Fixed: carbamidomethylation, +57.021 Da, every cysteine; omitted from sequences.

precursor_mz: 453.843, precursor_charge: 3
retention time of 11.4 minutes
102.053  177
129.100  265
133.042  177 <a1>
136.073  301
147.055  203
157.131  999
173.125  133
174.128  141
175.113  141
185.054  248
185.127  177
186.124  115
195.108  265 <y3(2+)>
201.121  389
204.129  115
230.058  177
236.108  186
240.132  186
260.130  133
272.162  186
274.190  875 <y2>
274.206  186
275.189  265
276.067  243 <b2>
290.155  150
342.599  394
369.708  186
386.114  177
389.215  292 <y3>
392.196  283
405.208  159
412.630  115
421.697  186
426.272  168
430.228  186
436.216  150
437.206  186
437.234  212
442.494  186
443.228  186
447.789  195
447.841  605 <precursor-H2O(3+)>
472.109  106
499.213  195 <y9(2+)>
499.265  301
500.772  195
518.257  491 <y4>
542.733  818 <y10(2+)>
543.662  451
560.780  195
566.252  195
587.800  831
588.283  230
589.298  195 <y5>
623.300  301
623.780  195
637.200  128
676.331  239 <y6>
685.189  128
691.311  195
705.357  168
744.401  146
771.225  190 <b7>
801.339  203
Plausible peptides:
1) CDSSPDSAEDVR, carrying a sodium ion in place of a proton (+21.982 Da) at an undetermined site (90%)

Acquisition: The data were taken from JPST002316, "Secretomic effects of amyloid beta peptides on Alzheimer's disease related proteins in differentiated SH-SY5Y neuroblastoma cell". Derived from Homo sapiens. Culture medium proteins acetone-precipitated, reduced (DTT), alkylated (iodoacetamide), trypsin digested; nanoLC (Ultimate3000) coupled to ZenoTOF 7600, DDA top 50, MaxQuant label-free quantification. Experimental condition: strain: SH-SY5Y; material: culture medium (secretome); differentiation: retinoic acid and BDNF; dose: 100 µg/mL; medium: DMEM with 10% FBS; method: nanoLC ZenoTOF 7600 DDA. For digestion, trypsin was used. Frag. method: HCD.